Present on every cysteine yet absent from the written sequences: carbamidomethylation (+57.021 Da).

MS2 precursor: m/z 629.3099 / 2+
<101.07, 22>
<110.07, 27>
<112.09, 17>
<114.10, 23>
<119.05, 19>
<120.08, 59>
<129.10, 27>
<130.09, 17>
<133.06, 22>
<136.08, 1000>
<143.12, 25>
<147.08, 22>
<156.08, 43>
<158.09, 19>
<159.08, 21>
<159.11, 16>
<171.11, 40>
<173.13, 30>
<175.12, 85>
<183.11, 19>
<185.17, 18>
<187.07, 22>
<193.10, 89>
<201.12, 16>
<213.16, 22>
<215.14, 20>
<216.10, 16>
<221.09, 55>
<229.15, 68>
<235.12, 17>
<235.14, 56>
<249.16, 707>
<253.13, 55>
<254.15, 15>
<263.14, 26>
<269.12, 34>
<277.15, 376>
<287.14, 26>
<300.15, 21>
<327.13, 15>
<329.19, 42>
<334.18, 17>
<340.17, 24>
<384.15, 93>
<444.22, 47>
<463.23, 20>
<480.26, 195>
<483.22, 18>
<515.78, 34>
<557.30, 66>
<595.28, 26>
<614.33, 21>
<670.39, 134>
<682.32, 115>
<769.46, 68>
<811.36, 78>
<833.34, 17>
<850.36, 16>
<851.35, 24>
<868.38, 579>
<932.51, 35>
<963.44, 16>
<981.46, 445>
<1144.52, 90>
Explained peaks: imm. R-NH3 at 112.09 | imm. F at 120.08 | imm. Y at 136.08 | internal-IG-CO at 143.12 | y1-NH3 at 158.09 | internal-TG at 159.08 | internal-IG at 171.11 | y1 at 175.12 | internal-GE at 187.07 | a2 at 249.16 | b2 at 277.15 | internal-IGE at 300.15 | internal-YIG at 334.18 | y4-NH3 at 463.23 | y4 at 480.26 | y5 at 595.28 | y6 at 682.32 | y7 at 811.36 | y8-H2O at 850.36 | y8-NH3 at 851.35 | y8 at 868.38 | y9-H2O at 963.44 | y9 at 981.46 | y10 at 1144.52
Likeliest peptide: IYIGESDTGFR, probability 0.99
Formula: C56H84N14O19 | Theoretical neutral mass: 1256.6037 Da | Share of listed intensity explained: 74% | Bond coverage: 8 of 10 | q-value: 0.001

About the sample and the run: The proteins underwent trypsin digestion. Instrument = Q Exactive HF; fragmentation = HCD.